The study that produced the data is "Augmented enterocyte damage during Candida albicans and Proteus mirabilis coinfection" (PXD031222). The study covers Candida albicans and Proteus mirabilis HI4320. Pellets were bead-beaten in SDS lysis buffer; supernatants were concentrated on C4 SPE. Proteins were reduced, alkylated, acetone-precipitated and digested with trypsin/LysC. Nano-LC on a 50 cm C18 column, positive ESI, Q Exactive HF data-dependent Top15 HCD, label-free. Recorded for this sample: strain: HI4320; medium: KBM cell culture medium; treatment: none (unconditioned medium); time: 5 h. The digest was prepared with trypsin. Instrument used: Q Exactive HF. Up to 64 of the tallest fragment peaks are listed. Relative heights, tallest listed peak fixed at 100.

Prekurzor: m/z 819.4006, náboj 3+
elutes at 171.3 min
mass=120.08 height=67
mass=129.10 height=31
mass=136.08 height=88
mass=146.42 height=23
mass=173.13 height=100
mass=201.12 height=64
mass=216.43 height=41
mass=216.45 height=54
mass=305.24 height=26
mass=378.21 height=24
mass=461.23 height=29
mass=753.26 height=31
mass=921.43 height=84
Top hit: SIVEAALLDTMYDLPSFENAEK
Assignment confidence: 0.60
Marked peaks:
mass=120.08 height=67 ion=F immonium
mass=129.10 height=31 ion=y1-H2O+
mass=136.08 height=88 ion=Y immonium
mass=146.42 height=23 ion=n/a
mass=173.13 height=100 ion=a2+
mass=201.12 height=64 ion=b2+
mass=216.43 height=41 ion=n/a
mass=216.45 height=54 ion=n/a
mass=305.24 height=26 ion=n/a
mass=378.21 height=24 ion=n/a
mass=461.23 height=29 ion=y4+
mass=753.26 height=31 ion=n/a
mass=921.43 height=84 ion=y8+